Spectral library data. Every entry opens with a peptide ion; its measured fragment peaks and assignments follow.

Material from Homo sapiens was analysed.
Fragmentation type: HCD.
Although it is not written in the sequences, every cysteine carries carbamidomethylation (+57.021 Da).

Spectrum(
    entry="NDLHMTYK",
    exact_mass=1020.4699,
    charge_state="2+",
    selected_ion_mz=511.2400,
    peak_list=[
    (110.072, 70, "immonium H"),
    (111.045, 10),
    (120.081, 21),
    (129.055, 11),
    (129.103, 100, "y1-H2O"),
    (130.087, 49, "y1-NH3"),
    (136.076, 42, "immonium Y"),
    (147.113, 63, "y1"),
    (166.061, 9),
    (167.045, 8),
    (173.129, 11),
    (175.119, 21),
    (184.072, 27),
    (201.124, 10),
    (202.083, 41, "a2"),
    (215.140, 19),
    (218.150, 8),
    (230.078, 60, "b2"),
    (231.115, 8),
    (234.123, 16),
    (235.082, 11),
    (249.123, 10),
    (251.151, 50, "int(LH)"),
    (252.111, 34),
    (269.107, 39, "int(HM)"),
    (272.173, 8),
    (284.124, 8),
    (303.131, 31),
    (304.161, 8),
    (306.161, 23),
    (308.121, 24),
    (310.176, 36, "y2"),
    (317.129, 55),
    (326.135, 8, "b3-NH3"),
    (340.166, 40, "y5++"),
    (341.219, 23),
    (343.161, 28, "b3"),
    (347.189, 8),
    (348.167, 18),
    (365.196, 25),
    (366.180, 8, "int(DLH)"),
    (382.192, 9, "int(LHM)"),
    (382.676, 20),
    (396.708, 16, "y6++"),
    (411.225, 38, "y3"),
    (435.202, 10),
    (436.701, 9),
    (438.193, 20, "b7++"),
    (438.689, 11),
    (447.198, 60),
    (463.201, 9),
    (480.218, 22, "b4"),
    (494.229, 8),
    (502.236, 21, "parent-H2O++"),
    (502.734, 32, "parent-NH3++"),
    (517.304, 32),
    (542.269, 62, "y4"),
    (591.291, 8),
    (646.339, 10),
    (679.326, 70, "y5"),
    (694.298, 9, "b6-H2O"),
    (764.345, 17),
    (792.406, 34, "y6"),
    (893.384, 26)
]
)
Confidence in the match: 90%

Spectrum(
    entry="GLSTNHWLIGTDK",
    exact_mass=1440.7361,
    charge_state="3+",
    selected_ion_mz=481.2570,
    peak_list=[
    (110.073, 9, "immonium H"),
    (129.104, 12, "y1-H2O"),
    (130.067, 3),
    (130.088, 8, "y1-NH3"),
    (143.119, 100, "a2"),
    (147.114, 13, "y1"),
    (159.093, 8, "immonium W"),
    (161.093, 3, "int(ST-CO)"),
    (171.078, 2, "int(ST-H2O)"),
    (171.114, 19, "b2"),
    (189.089, 3, "int(ST)"),
    (224.116, 3, "int(NH-CO)"),
    (226.121, 3),
    (235.085, 2),
    (244.132, 3, "y2-H2O"),
    (252.111, 5, "int(NH)"),
    (256.095, 3),
    (262.142, 14, "y2"),
    (324.148, 4, "int(HW)"),
    (353.161, 2, "int(TNH)"),
    (363.191, 5, "y3"),
    (387.191, 3, "int(IGTD)"),
    (402.202, 8, "y4-H2O"),
    (412.198, 9),
    (420.213, 34, "y4"),
    (438.190, 2, "int(NHW)"),
    (440.192, 10, "int(STNH)"),
    (475.257, 2, "parent-H2O+++"),
    (485.266, 13, "y8++"),
    (515.286, 3, "y5-H2O"),
    (525.264, 4),
    (533.298, 25, "y5"),
    (533.775, 3, "y9-NH3++"),
    (542.288, 8, "y9++"),
    (584.301, 3, "y10-NH3++"),
    (591.773, 3),
    (592.287, 3, "b6-H2O"),
    (592.812, 5, "y10++"),
    (598.279, 6),
    (609.240, 2),
    (609.802, 3),
    (610.308, 3),
    (618.316, 5),
    (618.814, 7),
    (621.334, 4),
    (626.274, 11),
    (627.333, 7),
    (627.819, 14, "y11-NH3++"),
    (628.310, 7),
    (636.329, 52, "y11++"),
    (641.322, 2),
    (646.383, 21, "y6"),
    (656.852, 10),
    (711.366, 2),
    (722.325, 2),
    (739.358, 14),
    (814.452, 2, "y7-H2O"),
    (832.464, 23, "y7"),
    (835.414, 2),
    (852.443, 7),
    (909.464, 3, "b8"),
    (969.524, 7, "y8"),
    (1083.568, 3, "y9"),
    (1125.538, 3)
]
)
Confidence in the match: 99%

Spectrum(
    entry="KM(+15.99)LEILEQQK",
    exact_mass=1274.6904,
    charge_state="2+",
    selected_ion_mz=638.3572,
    peak_list=[
    (129.103, 57, "y1-H2O"),
    (130.087, 9, "y1-NH3"),
    (147.114, 16, "y1"),
    (157.134, 4),
    (167.119, 4),
    (177.104, 6),
    (195.114, 8),
    (212.141, 21, "b2-CH4SO"),
    (233.133, 5, "int(M(+15.99)L-CO)"),
    (240.100, 6),
    (240.136, 5),
    (243.136, 7, "int(LE)"),
    (257.126, 4, "int(QQ)"),
    (257.162, 8, "y2-H2O"),
    (258.147, 17, "y2-NH3"),
    (259.112, 5, "b2-NH3"),
    (261.128, 5, "int(M(+15.99)L)"),
    (275.173, 11, "y2"),
    (276.140, 11, "b2"),
    (325.225, 6, "b3-CH4SO"),
    (356.220, 4, "int(LEI)"),
    (368.197, 4),
    (369.180, 4),
    (371.196, 4, "int(LEQ)"),
    (385.222, 13, "y3-H2O"),
    (386.206, 15, "y3-NH3"),
    (389.224, 4, "b3"),
    (390.172, 7, "int(M(+15.99)LE)"),
    (403.234, 12, "y3"),
    (437.244, 4, "b7++"),
    (500.253, 4, "b4-H2O"),
    (503.257, 5, "int(M(+15.99)LEI)"),
    (514.264, 6, "y4-H2O"),
    (518.265, 7, "b4"),
    (532.277, 19, "y4"),
    (542.312, 9),
    (567.361, 6),
    (597.350, 4),
    (597.845, 15),
    (606.357, 100, "parent-CH4SO++"),
    (620.004, 9),
    (628.329, 4, "y5-NH3"),
    (629.345, 4, "parent-H2O++"),
    (629.844, 26, "parent-NH3++"),
    (645.362, 30, "y5"),
    (680.441, 6, "b6-CH4SO"),
    (744.437, 15, "b6"),
    (758.446, 26, "y6"),
    (809.481, 13, "b7-CH4SO"),
    (856.453, 4, "b7-NH3"),
    (869.479, 5, "y7-H2O"),
    (873.478, 12, "b7"),
    (887.488, 23, "y7"),
    (937.546, 8, "b8-CH4SO"),
    (983.546, 5, "y8-NH3"),
    (984.534, 4),
    (1000.574, 58, "y8"),
    (1002.550, 4),
    (1065.601, 5, "b9-CH4SO"),
    (1066.605, 6, "b9-CH4SO iso1"),
    (1083.610, 29, "y9-CH4SO"),
    (1090.560, 5),
    (1129.607, 6, "b9"),
    (1147.610, 26, "y9")
]
)
Confidence in the match: 99%

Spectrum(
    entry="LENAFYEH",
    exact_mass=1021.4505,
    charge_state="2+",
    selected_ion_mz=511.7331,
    peak_list=[
    (110.072, 18, "immonium H"),
    (111.044, 15),
    (113.072, 22),
    (120.074, 4),
    (120.081, 81, "immonium F"),
    (129.055, 15),
    (129.064, 3),
    (129.103, 23),
    (130.087, 3),
    (136.076, 17, "immonium Y"),
    (141.066, 3),
    (147.113, 7),
    (156.077, 32, "y1"),
    (161.075, 3),
    (175.119, 5),
    (186.092, 14),
    (197.129, 12),
    (215.140, 100, "a2"),
    (226.121, 3),
    (233.079, 3),
    (243.134, 59, "b2"),
    (244.094, 5, "int(EN)"),
    (244.164, 4),
    (249.125, 52),
    (249.150, 4),
    (249.161, 5),
    (258.153, 2),
    (262.140, 44),
    (267.109, 12, "y2-H2O"),
    (277.119, 35),
    (277.150, 4),
    (285.120, 13, "y2"),
    (311.258, 13),
    (311.932, 3),
    (330.954, 7),
    (333.156, 7, "int(NAF)"),
    (343.523, 3),
    (348.925, 17),
    (357.175, 4, "b3"),
    (358.166, 4),
    (366.937, 5),
    (377.170, 3),
    (377.378, 3),
    (429.179, 3),
    (432.930, 5),
    (448.183, 18, "y3"),
    (449.697, 5),
    (450.941, 40),
    (468.957, 6),
    (485.142, 3),
    (492.195, 4),
    (493.922, 4),
    (595.252, 29, "y4"),
    (607.225, 14),
    (608.262, 4),
    (625.264, 4),
    (637.246, 5),
    (666.286, 7, "y5"),
    (763.314, 14),
    (780.333, 62, "y6"),
    (858.919, 4),
    (898.394, 4),
    (909.384, 11, "y7"),
    (994.401, 7)
]
)
Confidence in the match: 99%